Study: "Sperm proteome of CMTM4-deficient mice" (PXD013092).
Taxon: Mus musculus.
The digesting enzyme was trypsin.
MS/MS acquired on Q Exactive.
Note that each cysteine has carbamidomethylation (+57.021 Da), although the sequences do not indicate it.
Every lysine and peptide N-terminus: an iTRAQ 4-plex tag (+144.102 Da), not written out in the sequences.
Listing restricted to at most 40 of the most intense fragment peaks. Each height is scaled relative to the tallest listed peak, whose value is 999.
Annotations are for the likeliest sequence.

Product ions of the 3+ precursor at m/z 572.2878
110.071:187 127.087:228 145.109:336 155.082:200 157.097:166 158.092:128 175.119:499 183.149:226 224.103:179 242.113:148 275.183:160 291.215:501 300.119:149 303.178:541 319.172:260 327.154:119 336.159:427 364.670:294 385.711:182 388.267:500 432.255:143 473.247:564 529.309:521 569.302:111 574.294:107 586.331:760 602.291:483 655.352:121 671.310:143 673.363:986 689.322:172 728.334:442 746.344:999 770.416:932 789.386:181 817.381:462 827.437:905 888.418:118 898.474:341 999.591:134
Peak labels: y1 175.12 | y3 319.17 | y4 432.26 | y5 529.31 | y6 586.33 | y7 673.36 | y8 770.42 | y8++ 385.71 | y9 827.44 | y10 898.47 | b2 303.18 | b4 473.25 | b5 602.29 | b6 689.32 | b7 746.34 | b8 817.38 | b9 888.42 | y1-NH3 158.09 | y6-NH3 569.30 | y7-H2O 655.35 | b6-H2O 671.31 | b7-H2O 728.33 | a2 275.18 | a5 574.29 | a8 789.39 | internal GP-CO 127.09 | internal GP 155.08 | internal GPS-H2O 224.10 | internal GPS 242.11 | internal P(+15.99)GE 300.12 | cleaved tag 145.11
Top hit: GTP(+15.99)GESGAAGPSGPIGSR
Assignment confidence: 75%
Neutral mass: 1713.842 Da